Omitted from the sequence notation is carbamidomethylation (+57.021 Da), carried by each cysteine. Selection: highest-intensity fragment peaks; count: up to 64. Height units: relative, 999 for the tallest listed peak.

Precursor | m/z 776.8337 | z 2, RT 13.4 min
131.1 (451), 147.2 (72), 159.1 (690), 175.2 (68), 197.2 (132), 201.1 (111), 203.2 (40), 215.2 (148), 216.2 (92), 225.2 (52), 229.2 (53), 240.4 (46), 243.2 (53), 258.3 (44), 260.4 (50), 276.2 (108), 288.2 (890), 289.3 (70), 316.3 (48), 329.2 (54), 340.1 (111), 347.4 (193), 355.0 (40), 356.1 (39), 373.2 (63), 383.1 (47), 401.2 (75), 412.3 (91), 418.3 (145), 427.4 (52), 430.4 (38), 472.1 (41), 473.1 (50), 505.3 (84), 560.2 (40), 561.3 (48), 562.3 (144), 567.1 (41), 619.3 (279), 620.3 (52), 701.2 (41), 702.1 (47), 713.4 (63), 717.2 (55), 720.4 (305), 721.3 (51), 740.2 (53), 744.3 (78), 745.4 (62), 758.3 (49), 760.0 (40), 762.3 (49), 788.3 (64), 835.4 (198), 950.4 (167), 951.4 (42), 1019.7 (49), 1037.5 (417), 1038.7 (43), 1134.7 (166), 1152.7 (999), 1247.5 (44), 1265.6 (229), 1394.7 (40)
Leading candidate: SAEIDSDDTGGSAAQ[Deamidated]K
Confidence: 0.99
PTMs: deamidation on Q15 | Molecular formula: C60H97N17O31 | Theoretical neutral mass: 1551.6536 Da | Precursor mass error: -0.5 ppm | Explained intensity: 68% | Cleavages seen: 14 of 15 | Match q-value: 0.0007 | Protein: Kinesin-1 heavy chain (KIF5B, P33176) | Order not shown by the fragments: S1-A2
Peak labels: 131.1 [a2] | 147.2 [y1] | 159.1 [b2] | 276.2 [y2] | 288.2 [b3] | 329.2 [y3-H2O] | 347.4 [y3] | 373.2 [a4] | 418.3 [y4] | 505.3 [y5] | 562.3 [y6] | 619.3 [y7] | 620.3 [y7 iso1] | 720.4 [y8] | 721.3 [y8 iso1] | 835.4 [y9] | 950.4 [y10] | 951.4 [y10 iso1] | 1037.5 [y11] | 1152.7 [y12] | 1265.6 [y13] | 1394.7 [y14]

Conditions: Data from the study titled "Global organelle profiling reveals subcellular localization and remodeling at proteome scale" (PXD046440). The study's record names Homo sapiens and Human coronavirus OC43. Sample details: strain: HEK293; material: cells. enzyme=trypsin. The measurements used Orbitrap Fusion Lumos as the mass spectrometer and HCD for fragmentation. Fragment tolerance: 0.5 m/z.